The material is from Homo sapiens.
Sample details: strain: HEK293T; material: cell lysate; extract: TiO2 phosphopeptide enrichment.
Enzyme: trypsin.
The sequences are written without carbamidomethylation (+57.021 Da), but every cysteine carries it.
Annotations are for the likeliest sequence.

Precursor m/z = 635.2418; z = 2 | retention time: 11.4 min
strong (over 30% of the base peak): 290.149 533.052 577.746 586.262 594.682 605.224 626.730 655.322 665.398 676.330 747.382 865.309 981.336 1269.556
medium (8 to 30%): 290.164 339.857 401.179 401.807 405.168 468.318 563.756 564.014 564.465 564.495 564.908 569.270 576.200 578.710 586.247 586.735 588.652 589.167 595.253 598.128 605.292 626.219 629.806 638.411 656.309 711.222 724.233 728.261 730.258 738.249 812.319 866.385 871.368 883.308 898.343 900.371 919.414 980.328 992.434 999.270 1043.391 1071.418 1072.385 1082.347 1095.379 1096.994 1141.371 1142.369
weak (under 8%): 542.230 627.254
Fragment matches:
m/z 290.149: y2
m/z 405.168: y3
m/z 542.230: y4
m/z 586.247: p-H3PO4 2+
m/z 598.128: b3-NH3
m/z 626.730: p-NH3 2+
m/z 655.322: y5
m/z 711.222: b4-NH3
m/z 865.309: b5
m/z 898.343: y6
m/z 980.328: b6
m/z 1095.379: b7
m/z 1141.371: y7
m/z 1142.369: y7 M+1
Ranked matches:
1. KY[Phospho]Y[Phospho]LHDDR (confident)
Mods: phosphorylation on Y2 and phosphorylation on Y3
Molecular formula: C50H74N14O21P2
Cleavages seen: 7 of 7
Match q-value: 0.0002
Source protein: Thyroid hormone receptor-associated protein 3 (THRAP3, Q9Y2W1)
Position in protein: 879-886
Order not fixed by the main ion series: none